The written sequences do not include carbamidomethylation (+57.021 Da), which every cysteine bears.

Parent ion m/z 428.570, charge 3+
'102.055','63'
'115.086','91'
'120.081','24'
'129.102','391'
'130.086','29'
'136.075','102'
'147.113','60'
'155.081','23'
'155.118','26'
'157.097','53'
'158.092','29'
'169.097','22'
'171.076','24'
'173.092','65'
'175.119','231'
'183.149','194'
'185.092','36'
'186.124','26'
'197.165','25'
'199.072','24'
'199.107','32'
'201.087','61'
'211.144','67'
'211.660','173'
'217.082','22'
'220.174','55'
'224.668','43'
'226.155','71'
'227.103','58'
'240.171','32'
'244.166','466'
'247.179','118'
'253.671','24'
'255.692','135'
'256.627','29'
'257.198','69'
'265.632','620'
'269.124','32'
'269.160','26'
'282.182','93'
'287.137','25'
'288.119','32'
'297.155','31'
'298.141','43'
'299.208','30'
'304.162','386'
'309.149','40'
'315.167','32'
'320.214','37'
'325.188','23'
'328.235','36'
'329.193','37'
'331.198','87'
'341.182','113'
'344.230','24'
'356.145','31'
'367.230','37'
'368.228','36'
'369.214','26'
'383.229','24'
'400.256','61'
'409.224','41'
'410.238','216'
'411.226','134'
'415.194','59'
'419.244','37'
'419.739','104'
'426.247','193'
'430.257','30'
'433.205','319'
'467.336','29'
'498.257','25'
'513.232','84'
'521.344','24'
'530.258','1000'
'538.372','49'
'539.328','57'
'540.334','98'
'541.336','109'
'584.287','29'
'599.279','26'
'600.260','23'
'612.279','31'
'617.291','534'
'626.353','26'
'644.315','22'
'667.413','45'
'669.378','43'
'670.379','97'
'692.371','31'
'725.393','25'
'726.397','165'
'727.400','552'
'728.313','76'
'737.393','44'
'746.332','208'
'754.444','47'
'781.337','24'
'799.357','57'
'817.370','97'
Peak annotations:
ion	m/z
E immonium	102.06
b2^2+	129.10
int SP-CO	157.10
y1-NH3	158.09
int AE-CO	173.09
y1	175.12
int PI-CO	183.15
int SP	185.09
int ES-H2O	199.07
int PE-CO	199.11
int AE	201.09
int PI	211.14
int ES	217.08
int KP	226.16
int PE	227.10
b2-NH3	240.17
y4-H2O^2+	256.63
b2	257.20
y4^2+	265.63
int PIA	282.18
y2-NH3	287.14
int AES	288.12
y2	304.16
y5^2+	309.15
int PEE	356.15
b7-NH3^2+	369.21
int PIAE	411.23
y3-H2O	415.19
y3	433.21
b4	467.34
int PIAES	498.26
y4-NH3	513.23
b5-NH3	521.34
y4	530.26
b5	538.37
y5-H2O	599.28
y5-NH3	600.26
y5	617.29
b6	667.41
y6	746.33
b7	754.44
y7-H2O	799.36
y7	817.37
Suggested sequence: KKPIAESPEER [0.99]
PTMs: none | Elemental formula: C55H94N16O19 | Explained intensity: 57% | Cleavages seen: 8 of 10 | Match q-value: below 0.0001 | Precursor neutral mass: 1282.688 Da | Order not fixed by the main ion series: P3-I4
Looks chimeric with: KGELPPGR (2+, m/z 427.25): b2 186.12, b3 315.17, y3 329.19, y4 426.25, y5 539.33, y7 725.39

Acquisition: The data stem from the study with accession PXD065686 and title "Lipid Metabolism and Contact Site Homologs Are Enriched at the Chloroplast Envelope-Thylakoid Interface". Species of origin: Lathyrus oleraceus. The sample: material: chloroplast membrane fraction; extract: sucrose gradient membrane fraction, in-gel tryptic digest. Cleaved with trypsin. For these measurements the instrument was Orbitrap Eclipse.